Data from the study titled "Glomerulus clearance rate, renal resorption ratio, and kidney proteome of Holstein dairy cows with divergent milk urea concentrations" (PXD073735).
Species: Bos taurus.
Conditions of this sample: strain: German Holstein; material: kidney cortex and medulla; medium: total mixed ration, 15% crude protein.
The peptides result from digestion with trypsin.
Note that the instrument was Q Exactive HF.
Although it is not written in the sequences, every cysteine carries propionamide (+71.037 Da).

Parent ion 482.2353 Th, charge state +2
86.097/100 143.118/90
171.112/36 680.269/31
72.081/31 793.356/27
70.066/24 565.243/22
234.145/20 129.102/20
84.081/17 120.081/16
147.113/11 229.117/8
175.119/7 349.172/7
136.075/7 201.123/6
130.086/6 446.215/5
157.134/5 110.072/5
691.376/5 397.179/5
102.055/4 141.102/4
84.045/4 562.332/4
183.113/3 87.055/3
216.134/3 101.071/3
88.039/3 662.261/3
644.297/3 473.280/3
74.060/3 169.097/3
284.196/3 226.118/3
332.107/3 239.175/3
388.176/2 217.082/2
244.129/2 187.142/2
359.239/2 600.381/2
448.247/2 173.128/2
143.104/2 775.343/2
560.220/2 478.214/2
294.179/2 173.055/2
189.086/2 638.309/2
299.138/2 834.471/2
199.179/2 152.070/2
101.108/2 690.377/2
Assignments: 147.113 y1 +K, 234.145 y2 +S, 349.172 y3 +D, 478.214 y4 +E, 565.243 y5 +S, 680.269 y6 +D, 793.356 y7 +L, 397.179 y7^2, 171.112 b2 +GL, 284.196 b3 +L, 129.102 y1-H2O, 130.086 y1-NH3, 216.134 y2-H2O, 662.261 y6-H2O, 775.343 y7-H2O, 388.176 y7-H2O^2, 143.118 a2, 189.086 internal-SE-CO, 201.123 internal-LD-CO, 217.082 internal-SE, 229.117 internal-LD, 332.107 internal-DSE, 84.045 Imm-E-H2O, 84.081 Imm-K-NH3, 86.097 Imm-L/I, 88.039 Imm-D, 101.108 Imm-K, 102.055 Imm-E
Candidate: GLLDSEDSK
Probability correct: 0.99
Theoretical neutral mass: 962.4557 Da; Share of listed intensity explained: 72%; Cleavages seen: 7 of 8; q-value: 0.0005; Protein's organism: Bos taurus; Order not shown by the fragments: G1-L2